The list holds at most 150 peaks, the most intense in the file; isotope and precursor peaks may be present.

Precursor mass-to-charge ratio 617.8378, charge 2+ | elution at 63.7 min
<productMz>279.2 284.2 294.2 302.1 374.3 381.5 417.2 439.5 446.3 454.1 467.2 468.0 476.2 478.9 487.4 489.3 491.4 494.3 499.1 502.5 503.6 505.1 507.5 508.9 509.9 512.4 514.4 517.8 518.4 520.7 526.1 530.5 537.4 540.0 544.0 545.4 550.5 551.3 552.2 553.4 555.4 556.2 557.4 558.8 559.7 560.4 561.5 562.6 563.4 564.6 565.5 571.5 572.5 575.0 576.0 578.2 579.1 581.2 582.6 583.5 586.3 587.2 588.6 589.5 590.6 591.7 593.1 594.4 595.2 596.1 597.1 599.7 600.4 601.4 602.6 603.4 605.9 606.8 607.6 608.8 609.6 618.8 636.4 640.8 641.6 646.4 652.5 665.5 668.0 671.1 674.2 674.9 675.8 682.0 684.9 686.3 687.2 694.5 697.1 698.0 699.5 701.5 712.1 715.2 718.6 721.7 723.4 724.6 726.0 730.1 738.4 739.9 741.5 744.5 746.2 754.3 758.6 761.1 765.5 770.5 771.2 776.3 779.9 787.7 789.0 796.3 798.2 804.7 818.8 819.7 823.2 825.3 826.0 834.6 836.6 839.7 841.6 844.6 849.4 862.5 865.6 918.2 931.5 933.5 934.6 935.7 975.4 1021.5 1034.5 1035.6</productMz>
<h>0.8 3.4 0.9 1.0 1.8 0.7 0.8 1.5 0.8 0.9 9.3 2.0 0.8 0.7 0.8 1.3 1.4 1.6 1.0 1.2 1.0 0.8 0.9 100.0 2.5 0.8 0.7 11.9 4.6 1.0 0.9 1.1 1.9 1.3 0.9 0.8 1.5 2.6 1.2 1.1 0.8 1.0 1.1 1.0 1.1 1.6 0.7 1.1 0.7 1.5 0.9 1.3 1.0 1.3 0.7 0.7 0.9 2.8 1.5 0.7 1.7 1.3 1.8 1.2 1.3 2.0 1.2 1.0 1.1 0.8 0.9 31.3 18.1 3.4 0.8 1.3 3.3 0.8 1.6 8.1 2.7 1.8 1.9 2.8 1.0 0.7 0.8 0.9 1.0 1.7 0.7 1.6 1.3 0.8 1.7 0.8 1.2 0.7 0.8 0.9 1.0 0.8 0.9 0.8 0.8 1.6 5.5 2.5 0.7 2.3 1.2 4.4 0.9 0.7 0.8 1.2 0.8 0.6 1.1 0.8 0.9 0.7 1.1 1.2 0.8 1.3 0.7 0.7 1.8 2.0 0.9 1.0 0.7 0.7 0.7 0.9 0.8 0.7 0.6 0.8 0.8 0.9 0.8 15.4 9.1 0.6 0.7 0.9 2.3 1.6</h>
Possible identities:
  LSTPLSFDIGGK (confident)
Modified residues: none; Share of listed intensity explained: 52%; Neutral mass: 1233.661 Da; Residues the ladder does not order: L1-S2, P4-L5, F7-K12
Assignments: b3-H2O at 284.2 | y9^2 at 467.2 | y10-H2O^2 at 508.9 | y10^2 at 517.8 | b6-H2O at 581.2 | b6 at 599.7 | parent-H2O^2 at 608.8 | y7 at 723.4 | y9 at 933.5 | y9 isotope at 934.6 | y10 at 1034.5 | y10 isotope at 1035.6

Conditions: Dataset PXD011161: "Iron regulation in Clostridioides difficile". Sample origin: Clostridioides difficile 050-P50-2011. Recorded for this sample: material: cells (cytoplasmic proteome); genotype: wild type; treatment: low iron; dose: 0.2 µM iron; time: exponential growth phase; medium: Clostridium difficile minimal medium (CDMM). Peptides were produced with trypsin as the protease. The mass spectrometer used was LTQ Orbitrap Elite, with CID as the fragmentation method. Fragment m/z values are accurate only to about 0.5.